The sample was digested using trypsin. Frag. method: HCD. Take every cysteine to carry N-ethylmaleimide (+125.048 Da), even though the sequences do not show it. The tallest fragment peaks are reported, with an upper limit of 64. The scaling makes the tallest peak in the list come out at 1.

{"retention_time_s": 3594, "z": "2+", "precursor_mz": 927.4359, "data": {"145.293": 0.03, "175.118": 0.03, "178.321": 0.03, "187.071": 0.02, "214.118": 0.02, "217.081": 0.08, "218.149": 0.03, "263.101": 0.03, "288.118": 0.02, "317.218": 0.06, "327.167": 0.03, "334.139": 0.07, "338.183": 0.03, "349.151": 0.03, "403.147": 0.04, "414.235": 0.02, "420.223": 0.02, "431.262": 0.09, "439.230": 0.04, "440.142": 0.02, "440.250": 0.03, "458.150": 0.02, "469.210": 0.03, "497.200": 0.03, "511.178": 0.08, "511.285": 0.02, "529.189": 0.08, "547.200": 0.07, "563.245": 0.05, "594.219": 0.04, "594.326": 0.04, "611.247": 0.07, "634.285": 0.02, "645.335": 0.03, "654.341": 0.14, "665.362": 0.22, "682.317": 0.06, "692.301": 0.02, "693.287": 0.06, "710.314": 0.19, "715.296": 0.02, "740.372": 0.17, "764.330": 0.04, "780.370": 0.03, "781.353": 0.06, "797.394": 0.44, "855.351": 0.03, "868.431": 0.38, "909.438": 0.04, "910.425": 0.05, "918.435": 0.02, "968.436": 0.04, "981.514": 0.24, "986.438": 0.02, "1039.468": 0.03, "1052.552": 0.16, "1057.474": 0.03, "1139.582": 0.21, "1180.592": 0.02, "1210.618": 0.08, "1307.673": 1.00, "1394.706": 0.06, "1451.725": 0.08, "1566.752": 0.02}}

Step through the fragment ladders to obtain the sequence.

Precursor m/z 927.4359, charge 2+, neutral mass 1852.857 Da.

y series read C-terminus first; origin at water plus a proton (19.018):
y1 175.118: +156.100 = R
y2 338.183: +163.065 = Y
y3 439.230: +101.047 = T
y? 740.372: +301.142 = residues left unassigned
y? 797.394: +57.022 = G
y? 868.431: +71.037 = A
y? 981.514: +113.083 = L/I
y? 1052.552: +71.038 = A
y? 1139.582: +87.030 = S
y? 1210.618: +71.036 = A
y? 1307.673: +97.055 = P
y? 1394.706: +87.033 = S
y? 1451.725: +57.019 = G
y? 1566.752: +115.027 = D
Taking the last y ion from MH+ leaves 287.11 = a gap that may be T + W (this step gives no order)

b series (read from the N-terminus; start 1.007, a proton):
b2 217.081: +216.074 = a gap that may be D + T, or E + S (this step gives no order)
b3 288.118: +71.037 = A
b4 403.147: +115.029 = D
b6 547.200: +144.053 = a gap that may be G + S (this step gives no order)
b8 715.296: +168.096 = a gap that may be A + P (this step gives no order)
b? 986.438: +271.142 = a gap that may be D + R (this step gives no order)
b? 1057.474: +71.036 = A

These singly charged ions give only part of the sequence: {216.074}ADGSPASALAG{301.142}TYR. Each L may be isoleucine.

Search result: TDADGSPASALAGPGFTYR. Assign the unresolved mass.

- TD: calculated 216.075, observed 216.074
- PGF: calculated 301.143, observed 301.142
Total: 1852.859 Da calculated, 1852.857 Da from the precursor.

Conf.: 99%
Matched peaks:
175.118 y1
187.071 internal-DA
217.081 b2
288.118 b3
327.167 internal-PASA
338.183 y2
403.147 b4
439.230 y3
440.250 internal-PASAL
469.210 internal-GFTY
511.285 internal-PASALA
529.189 b6-H2O
547.200 b6
645.335 y13-H2O 2+
654.341 y13 2+
715.296 b8
740.372 y6
780.370 y7-NH3
797.394 y7
855.351 b10-H2O
868.431 y8
918.435 parent-H2O 2+
968.436 b11-H2O
981.514 y9
986.438 b11
1039.468 b12-H2O
1052.552 y10
1057.474 b12
1139.582 y11
1210.618 y12
1307.673 y13
1394.706 y14
1451.725 y15
1566.752 y16